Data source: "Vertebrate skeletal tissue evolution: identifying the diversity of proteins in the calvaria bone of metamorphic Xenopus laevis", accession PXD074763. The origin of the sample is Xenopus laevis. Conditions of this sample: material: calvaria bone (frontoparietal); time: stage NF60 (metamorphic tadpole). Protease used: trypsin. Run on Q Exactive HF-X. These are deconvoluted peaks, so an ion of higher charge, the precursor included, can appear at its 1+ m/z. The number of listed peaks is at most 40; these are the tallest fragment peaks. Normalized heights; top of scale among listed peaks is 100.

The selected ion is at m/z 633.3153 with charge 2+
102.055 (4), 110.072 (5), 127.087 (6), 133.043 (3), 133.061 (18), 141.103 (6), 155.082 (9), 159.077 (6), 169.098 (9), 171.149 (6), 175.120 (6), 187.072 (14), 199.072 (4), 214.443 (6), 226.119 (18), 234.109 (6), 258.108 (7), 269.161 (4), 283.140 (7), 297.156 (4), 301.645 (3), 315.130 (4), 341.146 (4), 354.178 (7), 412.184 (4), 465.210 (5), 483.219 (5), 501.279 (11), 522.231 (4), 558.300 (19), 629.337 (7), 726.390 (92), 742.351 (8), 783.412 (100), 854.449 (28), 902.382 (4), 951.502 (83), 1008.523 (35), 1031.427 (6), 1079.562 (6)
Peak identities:
  175.12 y1
  501.28 y5
  558.30 y6
  629.34 y7
  726.39 y8
  783.41 y9
  854.45 y10
  951.50 y11
  1008.52 y12
  1079.56 y13
  187.07 b2
  258.11 b3
  315.13 b4
  412.18 b5
  483.22 b6
  465.21 b6-H2O
  522.23 b7-H2O
  159.08 a2
  127.09 int. GP-CO
  141.10 int. PA-CO
  155.08 int. GP
  169.10 int. PA
  226.12 int. AGP
  283.14 int. GPAG
  297.16 int. AGPA
  102.06 imm. E
Sequence: GEAGPAGPAGPTGAR (confidence 99%)
Mods: none; Error: +0.0 ppm; Explained intensity: 86%; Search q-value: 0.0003; Measured neutral mass: 1264.616 Da; Order not shown by the fragments: G1-E2, P11-A14